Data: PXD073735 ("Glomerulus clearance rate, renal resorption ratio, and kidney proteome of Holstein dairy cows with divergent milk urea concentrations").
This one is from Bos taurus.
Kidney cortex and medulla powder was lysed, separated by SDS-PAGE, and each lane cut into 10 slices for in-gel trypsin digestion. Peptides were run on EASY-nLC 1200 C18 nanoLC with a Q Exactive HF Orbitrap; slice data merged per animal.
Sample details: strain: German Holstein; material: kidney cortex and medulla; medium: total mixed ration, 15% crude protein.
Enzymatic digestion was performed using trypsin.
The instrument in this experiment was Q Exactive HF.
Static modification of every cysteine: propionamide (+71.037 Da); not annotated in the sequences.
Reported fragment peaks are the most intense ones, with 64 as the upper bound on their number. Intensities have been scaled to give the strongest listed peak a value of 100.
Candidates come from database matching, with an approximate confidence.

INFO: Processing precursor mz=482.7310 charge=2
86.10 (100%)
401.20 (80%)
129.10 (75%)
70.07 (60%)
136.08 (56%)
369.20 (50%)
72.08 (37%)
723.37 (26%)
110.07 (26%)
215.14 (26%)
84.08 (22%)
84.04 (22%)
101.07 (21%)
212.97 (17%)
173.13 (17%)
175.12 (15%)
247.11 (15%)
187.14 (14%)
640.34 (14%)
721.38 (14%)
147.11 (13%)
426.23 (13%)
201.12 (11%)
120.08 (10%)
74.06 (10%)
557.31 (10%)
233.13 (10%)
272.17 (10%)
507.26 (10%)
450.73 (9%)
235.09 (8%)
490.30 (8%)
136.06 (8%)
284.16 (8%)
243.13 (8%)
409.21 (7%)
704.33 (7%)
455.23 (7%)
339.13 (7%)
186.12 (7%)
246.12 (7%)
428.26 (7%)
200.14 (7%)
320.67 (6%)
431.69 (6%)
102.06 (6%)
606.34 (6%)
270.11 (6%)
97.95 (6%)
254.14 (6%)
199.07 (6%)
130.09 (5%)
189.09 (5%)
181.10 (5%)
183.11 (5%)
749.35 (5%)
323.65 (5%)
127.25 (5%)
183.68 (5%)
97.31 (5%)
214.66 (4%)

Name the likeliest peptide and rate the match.
YPM[Oxidation]EGVPR (99%)

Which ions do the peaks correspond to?
70.07 -> Imm-P; 72.08 -> Imm-V; 84.04 -> Imm-E-H2O; 102.06 -> Imm-E; 136.08 -> Imm-Y; 175.12 -> y(1); 233.13 -> a(2); 272.17 -> y(2); 369.20 -> y(7)-CH4SO^2+; 401.20 -> y(7)^2+; 428.26 -> y(4); 557.31 -> y(5); 640.34 -> y(6)-CH4SO; 704.33 -> y(6)

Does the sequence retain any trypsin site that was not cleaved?
None.